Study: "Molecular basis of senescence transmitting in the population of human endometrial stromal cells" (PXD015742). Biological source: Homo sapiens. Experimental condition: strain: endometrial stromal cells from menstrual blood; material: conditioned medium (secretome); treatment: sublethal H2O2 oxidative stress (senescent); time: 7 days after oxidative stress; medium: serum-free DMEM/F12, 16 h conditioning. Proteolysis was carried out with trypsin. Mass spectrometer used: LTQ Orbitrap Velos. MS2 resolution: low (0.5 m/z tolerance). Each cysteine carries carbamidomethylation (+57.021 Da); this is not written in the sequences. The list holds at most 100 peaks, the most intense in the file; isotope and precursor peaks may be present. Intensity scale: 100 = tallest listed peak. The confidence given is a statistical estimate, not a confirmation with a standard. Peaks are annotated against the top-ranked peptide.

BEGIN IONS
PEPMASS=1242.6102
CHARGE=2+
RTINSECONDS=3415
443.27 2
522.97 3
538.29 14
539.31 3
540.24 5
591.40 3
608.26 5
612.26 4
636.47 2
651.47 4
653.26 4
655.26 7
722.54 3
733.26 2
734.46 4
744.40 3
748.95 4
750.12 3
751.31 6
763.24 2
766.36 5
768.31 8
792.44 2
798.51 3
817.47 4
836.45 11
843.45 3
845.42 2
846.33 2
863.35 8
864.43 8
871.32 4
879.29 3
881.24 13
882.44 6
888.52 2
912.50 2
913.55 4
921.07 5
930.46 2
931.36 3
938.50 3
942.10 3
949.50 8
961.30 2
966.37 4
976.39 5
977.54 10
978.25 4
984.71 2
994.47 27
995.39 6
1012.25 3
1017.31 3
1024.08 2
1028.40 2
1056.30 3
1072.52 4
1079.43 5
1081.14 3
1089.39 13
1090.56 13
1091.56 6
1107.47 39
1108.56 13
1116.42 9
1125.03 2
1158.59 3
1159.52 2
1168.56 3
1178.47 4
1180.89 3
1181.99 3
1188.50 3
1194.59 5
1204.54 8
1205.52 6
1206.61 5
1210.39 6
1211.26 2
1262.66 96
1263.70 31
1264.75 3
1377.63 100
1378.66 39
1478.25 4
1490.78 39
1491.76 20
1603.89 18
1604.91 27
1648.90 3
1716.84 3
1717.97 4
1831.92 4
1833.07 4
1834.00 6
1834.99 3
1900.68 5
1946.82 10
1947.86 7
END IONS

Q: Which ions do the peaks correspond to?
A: y4 at 538.29, y4 iso1 at 539.31, y5 at 651.47, b5 at 653.26, y6 at 722.54, b6-NH3 at 751.31, b6 at 768.31, y7 at 836.45, b7-H2O at 863.35, b7 at 881.24, y8 at 949.50, a8 at 966.37, b8-H2O at 976.39, b8-NH3 at 977.54, b8 at 994.47, b8 iso1 at 995.39, b9-H2O at 1089.39, b9-NH3 at 1090.56, b9-NH3 iso1 at 1091.56, b9 at 1107.47, b9 iso1 at 1108.56, a10 at 1194.59, b10-H2O at 1204.54, y11 at 1262.66, y11 iso1 at 1263.70, y12 at 1377.63, y12 iso1 at 1378.66, y13 at 1490.78, y13 iso1 at 1491.76, y14 at 1603.89, b14 at 1648.90, y15 at 1716.84, y15 iso1 at 1717.97, y16 at 1831.92, y16 iso1 at 1833.07, b16 at 1834.00, b16 iso1 at 1834.99, b17 at 1946.82, b17 iso1 at 1947.86

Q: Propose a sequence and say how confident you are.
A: LDM[Oxidation]NYDLLLDPSEINAIYLDK (0.99)